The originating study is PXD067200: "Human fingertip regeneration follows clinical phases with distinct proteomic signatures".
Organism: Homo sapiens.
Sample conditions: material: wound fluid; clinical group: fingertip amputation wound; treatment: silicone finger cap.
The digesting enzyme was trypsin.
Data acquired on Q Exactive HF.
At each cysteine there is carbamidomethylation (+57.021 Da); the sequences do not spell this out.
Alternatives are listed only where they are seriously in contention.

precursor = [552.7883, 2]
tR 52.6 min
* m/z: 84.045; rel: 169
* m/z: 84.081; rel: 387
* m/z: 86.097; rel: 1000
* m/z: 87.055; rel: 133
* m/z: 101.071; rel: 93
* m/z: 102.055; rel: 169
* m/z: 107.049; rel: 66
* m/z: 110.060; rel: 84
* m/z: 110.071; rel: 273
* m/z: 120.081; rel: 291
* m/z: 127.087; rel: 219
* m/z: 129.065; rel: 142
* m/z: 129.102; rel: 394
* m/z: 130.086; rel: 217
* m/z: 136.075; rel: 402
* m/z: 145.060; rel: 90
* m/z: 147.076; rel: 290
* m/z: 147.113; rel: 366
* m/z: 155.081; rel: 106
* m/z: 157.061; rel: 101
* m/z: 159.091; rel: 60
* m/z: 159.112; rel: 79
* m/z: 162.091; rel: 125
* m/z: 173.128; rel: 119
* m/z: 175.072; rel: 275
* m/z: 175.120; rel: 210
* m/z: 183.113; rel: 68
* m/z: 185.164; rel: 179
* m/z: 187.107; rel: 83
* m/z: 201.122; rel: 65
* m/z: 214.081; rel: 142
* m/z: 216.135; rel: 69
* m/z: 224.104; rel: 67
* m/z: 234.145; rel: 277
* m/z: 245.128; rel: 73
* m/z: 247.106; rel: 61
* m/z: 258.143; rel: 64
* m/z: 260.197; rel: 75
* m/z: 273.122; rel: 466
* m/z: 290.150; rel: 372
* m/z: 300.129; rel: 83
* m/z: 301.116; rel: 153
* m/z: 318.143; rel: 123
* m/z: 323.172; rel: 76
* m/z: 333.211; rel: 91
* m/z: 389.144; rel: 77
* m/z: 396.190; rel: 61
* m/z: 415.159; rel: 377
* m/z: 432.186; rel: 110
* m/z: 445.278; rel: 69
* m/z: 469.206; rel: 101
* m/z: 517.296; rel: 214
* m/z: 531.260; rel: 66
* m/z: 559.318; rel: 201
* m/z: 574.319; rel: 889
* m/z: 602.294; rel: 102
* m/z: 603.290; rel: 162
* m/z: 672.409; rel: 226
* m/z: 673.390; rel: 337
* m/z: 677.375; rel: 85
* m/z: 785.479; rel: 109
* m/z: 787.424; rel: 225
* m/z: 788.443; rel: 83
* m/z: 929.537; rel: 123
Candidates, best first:
- (+26)-QYNVGPSVSK (prob. 80%)
Matched peaks: y6 at 574.319, immonium Y at 136.075, y1-H2O at 129.102, immonium K-NH3 at 84.081, b3-NH3 at 415.159, a2 at 290.150, y1 at 147.113, y7 at 673.390, y2 at 234.145, y8 at 787.424, a1 at 127.087, y1-NH3 at 130.086, y5 at 517.296, immonium Q-NH3 at 84.045, b2-NH3 at 301.116, immonium N at 87.055, b2 at 318.143, b3 at 432.186, b1 at 155.081, immonium Q at 101.071, y3 at 333.211, b2-H2O at 300.129, y2-H2O at 216.135, b4 at 531.260